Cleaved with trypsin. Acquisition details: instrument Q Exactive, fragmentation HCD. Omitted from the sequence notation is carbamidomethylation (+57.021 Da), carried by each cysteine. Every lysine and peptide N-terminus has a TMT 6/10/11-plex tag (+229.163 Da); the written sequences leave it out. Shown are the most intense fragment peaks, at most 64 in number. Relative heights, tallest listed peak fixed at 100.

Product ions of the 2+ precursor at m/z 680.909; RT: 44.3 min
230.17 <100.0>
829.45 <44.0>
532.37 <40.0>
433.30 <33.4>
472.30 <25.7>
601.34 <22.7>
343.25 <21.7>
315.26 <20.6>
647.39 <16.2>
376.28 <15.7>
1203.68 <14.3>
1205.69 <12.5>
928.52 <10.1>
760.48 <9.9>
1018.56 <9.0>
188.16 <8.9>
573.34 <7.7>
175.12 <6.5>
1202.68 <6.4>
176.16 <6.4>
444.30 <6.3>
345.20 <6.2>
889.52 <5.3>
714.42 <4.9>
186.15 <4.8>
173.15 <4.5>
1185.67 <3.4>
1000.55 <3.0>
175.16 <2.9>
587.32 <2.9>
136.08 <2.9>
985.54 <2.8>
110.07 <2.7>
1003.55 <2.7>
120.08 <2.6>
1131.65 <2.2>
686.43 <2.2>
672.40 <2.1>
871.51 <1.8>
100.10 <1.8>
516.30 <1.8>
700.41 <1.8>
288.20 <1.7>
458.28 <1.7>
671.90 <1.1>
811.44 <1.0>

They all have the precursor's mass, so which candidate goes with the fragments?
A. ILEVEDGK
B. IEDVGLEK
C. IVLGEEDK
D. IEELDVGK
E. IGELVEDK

Choice D (IEELDVGK). b and y ions matched to peaks: 6 for A, 7 for B, 4 for C, 14 for D and 4 for E.

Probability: 99%
Peak labels: 230.17 -> tag ion, 315.26 -> a1+, 343.25 -> b1+, 376.28 -> y1+, 433.30 -> y2+, 444.30 -> a2+, 472.30 -> b2+, 532.37 -> y3+, 573.34 -> a3+, 601.34 -> b3+, 647.39 -> y4+, 671.90 -> p-H2O++, 686.43 -> a4+, 714.42 -> b4+, 760.48 -> y5+, 811.44 -> b5-H2O+, 829.45 -> b5+, 871.51 -> y6-H2O+, 889.52 -> y6+, 928.52 -> b6+, 985.54 -> b7+, 1000.55 -> y7-H2O+, 1018.56 -> y7+